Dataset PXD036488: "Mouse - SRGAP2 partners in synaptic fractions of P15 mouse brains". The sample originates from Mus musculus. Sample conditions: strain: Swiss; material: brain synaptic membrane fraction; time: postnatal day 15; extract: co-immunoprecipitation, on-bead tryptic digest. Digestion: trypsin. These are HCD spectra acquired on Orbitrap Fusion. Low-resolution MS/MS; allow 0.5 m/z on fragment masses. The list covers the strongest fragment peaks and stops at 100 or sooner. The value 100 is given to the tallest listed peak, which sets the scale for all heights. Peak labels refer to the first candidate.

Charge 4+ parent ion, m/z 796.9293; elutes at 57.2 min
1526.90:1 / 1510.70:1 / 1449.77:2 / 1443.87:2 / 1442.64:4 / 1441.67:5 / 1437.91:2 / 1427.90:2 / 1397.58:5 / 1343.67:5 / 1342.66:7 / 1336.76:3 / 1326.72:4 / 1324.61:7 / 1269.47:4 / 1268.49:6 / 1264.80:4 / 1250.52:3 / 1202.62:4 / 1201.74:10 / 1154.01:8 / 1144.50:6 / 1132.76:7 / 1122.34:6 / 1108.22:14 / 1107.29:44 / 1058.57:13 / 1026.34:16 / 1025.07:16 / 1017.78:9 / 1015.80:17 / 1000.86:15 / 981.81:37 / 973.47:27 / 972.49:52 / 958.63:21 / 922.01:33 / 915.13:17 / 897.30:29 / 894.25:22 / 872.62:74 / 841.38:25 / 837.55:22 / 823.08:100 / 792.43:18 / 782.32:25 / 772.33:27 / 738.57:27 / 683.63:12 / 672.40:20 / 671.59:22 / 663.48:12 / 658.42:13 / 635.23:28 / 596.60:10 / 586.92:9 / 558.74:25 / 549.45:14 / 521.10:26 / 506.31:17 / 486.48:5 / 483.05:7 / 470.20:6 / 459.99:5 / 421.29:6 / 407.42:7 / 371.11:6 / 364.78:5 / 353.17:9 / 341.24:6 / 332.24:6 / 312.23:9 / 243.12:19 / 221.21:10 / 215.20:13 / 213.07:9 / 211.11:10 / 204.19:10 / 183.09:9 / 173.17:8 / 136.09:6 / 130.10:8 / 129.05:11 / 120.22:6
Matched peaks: 204.19 (y2 +GK) | 772.33 (y14++) | 823.08 (y15++ +T) | 872.62 (y16++ +V) | 1000.86 (y19++ +GTV) | 1058.57 (y20++ +D) | 1107.29 (y21++ +P) | 738.57 (y21+++) | 782.32 (y22+++ +M) | 981.81 (y27+++) | 243.12 (b2 +IE) | 364.78 (b6++) | 841.38 (b7 +I) | 421.29 (b7++) | 1342.66 (b12) | 1441.67 (b13 +V) | 129.05 (y1-H2O) | 1326.72 (y12-NH3) | 1324.61 (b12-H2O) | 215.20 (a2) | 671.59 (y6 or b12++) | 972.49 (b8 or y18++) | 792.43 (p-H2O++++)
Top candidate: IELDRTIMPDGTVVTTVTTVQSRPRVDGK
Est. probability: 0.99
Modified residues: none
Precursor mass error: -1.3 ppm
Share of listed intensity explained: 47%
Bonds covered: 11 of 28
Measured neutral mass: 3183.688 Da